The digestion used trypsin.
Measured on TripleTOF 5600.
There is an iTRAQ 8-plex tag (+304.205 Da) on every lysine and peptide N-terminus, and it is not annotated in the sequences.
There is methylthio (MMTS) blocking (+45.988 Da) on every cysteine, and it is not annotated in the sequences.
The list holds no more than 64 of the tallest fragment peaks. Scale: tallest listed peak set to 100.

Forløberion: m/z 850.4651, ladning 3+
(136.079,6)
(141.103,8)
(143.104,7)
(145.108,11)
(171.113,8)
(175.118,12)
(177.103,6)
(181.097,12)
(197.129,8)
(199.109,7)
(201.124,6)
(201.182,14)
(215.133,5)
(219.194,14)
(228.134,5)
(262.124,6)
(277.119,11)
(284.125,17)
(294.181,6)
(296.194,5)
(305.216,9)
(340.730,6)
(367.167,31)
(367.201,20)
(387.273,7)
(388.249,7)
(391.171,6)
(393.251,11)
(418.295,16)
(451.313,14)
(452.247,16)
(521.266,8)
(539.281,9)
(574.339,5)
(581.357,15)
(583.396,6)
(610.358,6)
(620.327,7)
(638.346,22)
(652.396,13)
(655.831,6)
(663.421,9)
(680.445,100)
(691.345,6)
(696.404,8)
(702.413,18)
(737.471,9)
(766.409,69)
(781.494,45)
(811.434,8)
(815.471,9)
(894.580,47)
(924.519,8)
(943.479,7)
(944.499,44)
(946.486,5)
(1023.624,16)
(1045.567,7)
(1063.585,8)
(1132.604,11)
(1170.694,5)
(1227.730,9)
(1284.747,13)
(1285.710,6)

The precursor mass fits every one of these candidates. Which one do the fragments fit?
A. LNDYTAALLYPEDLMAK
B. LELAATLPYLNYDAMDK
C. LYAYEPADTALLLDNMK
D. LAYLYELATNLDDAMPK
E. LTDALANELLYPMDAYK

Option C, LYAYEPADTALLLDNMK.

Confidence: 99%
Peak identities: 418.295 is b1, 451.313 is y1, 581.357 is b2, 652.396 is b3, 696.404 is y3, 811.434 is y4, 815.471 is b4, 924.519 is y5, 944.499 is b5